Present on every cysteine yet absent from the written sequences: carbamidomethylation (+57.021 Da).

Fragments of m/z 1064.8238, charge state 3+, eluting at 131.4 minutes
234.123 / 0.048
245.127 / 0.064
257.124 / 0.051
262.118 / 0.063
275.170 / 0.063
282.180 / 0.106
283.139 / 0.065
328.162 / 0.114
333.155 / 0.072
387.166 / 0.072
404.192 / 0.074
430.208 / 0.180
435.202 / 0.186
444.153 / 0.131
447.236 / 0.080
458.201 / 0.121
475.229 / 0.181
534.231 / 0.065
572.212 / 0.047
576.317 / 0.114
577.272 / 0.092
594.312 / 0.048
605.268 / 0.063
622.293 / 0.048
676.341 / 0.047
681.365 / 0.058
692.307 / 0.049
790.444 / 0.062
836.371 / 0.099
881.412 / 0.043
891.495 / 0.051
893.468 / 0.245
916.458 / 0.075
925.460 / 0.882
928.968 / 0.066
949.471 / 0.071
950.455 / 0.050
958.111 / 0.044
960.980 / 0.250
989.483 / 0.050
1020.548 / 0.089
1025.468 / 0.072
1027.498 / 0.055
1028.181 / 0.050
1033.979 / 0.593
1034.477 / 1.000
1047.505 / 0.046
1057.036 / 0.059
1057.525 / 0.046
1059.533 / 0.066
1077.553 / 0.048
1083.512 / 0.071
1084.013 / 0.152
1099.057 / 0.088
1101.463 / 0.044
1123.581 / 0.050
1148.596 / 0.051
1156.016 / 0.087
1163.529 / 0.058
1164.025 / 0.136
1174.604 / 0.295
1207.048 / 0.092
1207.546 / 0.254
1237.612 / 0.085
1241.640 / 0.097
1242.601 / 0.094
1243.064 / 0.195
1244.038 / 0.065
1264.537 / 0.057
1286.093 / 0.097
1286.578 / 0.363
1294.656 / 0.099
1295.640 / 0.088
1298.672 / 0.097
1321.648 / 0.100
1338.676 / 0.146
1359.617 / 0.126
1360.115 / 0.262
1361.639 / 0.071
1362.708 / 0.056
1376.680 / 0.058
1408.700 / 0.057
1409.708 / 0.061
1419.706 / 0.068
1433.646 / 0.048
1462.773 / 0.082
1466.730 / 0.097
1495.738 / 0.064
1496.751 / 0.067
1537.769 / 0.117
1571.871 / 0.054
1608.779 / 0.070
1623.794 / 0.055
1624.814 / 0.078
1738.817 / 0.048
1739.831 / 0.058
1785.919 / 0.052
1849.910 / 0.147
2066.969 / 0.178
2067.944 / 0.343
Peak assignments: 275.170 (y3) | 435.202 (y4) | 676.341 (y6) | 836.371 (y7) | 949.471 (y8) | 1077.553 (y9) | 1174.604 (y10) | 1408.700 (y12) | 1495.738 (y13) | 1623.794 (y14) | 1738.817 (y15) | 2066.969 (y18) | 1033.979 (y18^2+) | 1083.512 (y19^2+) | 1163.529 (y20^2+) | 1207.048 (y21^2+) | 1286.093 (y23^2+) | 1359.617 (y24^2+) | 328.162 (b4) | 475.229 (b5) | 622.293 (b6) | 1025.468 (y18-NH3^2+) | 458.201 (b5-NH3) | 605.268 (b6-NH3) | 692.307 (b7-NH3) | 447.236 (a5) | 257.124 (int(AAN)) | 333.155 (int(ANF)) | 404.192 (int(AANF)) | 444.153 (int(PCAD)) | 572.212 (int(PCADQ)) | 1034.477 (y18^2+ M+1) | 1084.013 (y19^2+ M+1) | 1164.025 (y20^2+ M+1) | 1207.546 (y21^2+ M+1) | 1360.115 (y24^2+ M+1) | 1409.708 (y12 M+1) | 1496.751 (y13 M+1) | 1739.831 (y15 M+1)
Interpretation: AAANFFSASCVPCADQSSFPKLCQLCAGK, highly likely, 90%
Molecular formula: C136H210N38O43S4
Calculated monoisotopic mass: 3191.4297 Da
Precursor error: +6.2 ppm
Explained intensity: 46%
Cleavages seen: 18 of 28
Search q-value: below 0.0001
Protein: Serotransferrin (TF, Q29443)
Protein's organism: Bos taurus
Precursor neutral mass: 3191.450 Da
Stretches of unproven order: A1-N4, S7-A8, P12-A14, S18-F19, Q24-L25, A27-K29

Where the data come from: Organisms in this study: Homo sapiens and Mus musculus. Proteins were proteolysed with trypsin. Measured on Q Exactive.